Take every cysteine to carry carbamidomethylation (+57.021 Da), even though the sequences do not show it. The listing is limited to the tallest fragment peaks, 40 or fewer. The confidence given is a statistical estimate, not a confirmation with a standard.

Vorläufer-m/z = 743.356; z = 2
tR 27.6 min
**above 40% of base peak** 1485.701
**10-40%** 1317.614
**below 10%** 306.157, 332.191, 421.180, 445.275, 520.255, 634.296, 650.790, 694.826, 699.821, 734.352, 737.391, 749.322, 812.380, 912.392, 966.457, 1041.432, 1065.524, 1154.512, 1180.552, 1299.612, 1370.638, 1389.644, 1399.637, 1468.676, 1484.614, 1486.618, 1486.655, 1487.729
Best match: PAHDVNDYEIGQK (0.99)
Mods: none; Chemical formula: C64H96N18O23; Theoretical neutral mass: 1484.6896 Da; Share of listed intensity explained: 88%; Bonds covered: 10 of 12; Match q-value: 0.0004; Protein: Valine--tRNA ligase (valS, A0A3M7L923); Organism: Chryseobacterium nematophagum
Labelled peaks: b3 = 306.157; y3 = 332.191; b4 = 421.180; y4 = 445.275; b5 = 520.255; b6 = 634.296; y11-NH3 2+ = 650.790; y12 2+ = 694.826; precursor-H2O 2+ = 734.352; y6 = 737.391; b7 = 749.322; b8 = 912.392; y8 = 966.457; b9 = 1041.432; y9 = 1065.524; b10 = 1154.512; y10 = 1180.552; y11-H2O = 1299.612; y11 = 1317.614; y12-H2O = 1370.638; precursor = 1485.701

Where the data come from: The sample originates from Chryseobacterium nematophagum. Conditions of this sample: material: culture supernatant (secreted proteins); time: overnight culture; extract: TCA precipitation. Cleavage enzyme: trypsin. The peptides were measured on timsTOF HT.